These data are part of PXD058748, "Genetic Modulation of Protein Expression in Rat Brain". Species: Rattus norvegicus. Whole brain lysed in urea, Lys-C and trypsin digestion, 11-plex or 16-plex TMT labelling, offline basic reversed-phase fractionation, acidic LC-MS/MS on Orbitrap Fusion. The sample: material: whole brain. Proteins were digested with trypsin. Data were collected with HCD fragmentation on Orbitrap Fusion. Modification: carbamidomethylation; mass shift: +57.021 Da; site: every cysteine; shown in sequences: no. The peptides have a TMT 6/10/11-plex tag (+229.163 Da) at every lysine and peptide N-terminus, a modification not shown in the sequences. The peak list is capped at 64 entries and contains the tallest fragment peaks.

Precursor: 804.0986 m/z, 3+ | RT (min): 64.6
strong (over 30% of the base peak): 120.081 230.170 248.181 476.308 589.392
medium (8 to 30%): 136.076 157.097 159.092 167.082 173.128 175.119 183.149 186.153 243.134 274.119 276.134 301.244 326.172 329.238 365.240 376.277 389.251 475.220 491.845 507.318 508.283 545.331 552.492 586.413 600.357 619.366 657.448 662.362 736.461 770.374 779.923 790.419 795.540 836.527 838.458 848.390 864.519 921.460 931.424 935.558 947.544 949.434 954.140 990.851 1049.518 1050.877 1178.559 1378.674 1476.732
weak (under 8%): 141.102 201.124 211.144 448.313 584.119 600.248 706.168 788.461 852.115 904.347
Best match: VFLFQAPSLEQMQSWITR
Chance of being right: 99%
Chemical formula: C109[13C]4H173N26[15N]O29S
Mass error: +0.9 ppm
Explained intensity: 49%
Bond coverage: 14 of 17
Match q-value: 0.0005
Measured neutral mass: 2409.274 Da
Annotation: imm F 120.081 | imm W 159.092 | y1+ 175.119 | whole tag 230.170 | a1+ 301.244 | b1+ 329.238 | y3+ 389.251 | a2+ 448.313 | b2+ 476.308 | b3+ 589.392 | y5+ 662.362 | b4+ 736.461 | y6+ 790.419 | a5+ 836.527 | b5+ 864.519 | y7+ 921.460 | b6+ 935.558 | y8+ 1049.518 | y9+ 1178.559 | y11+ 1378.674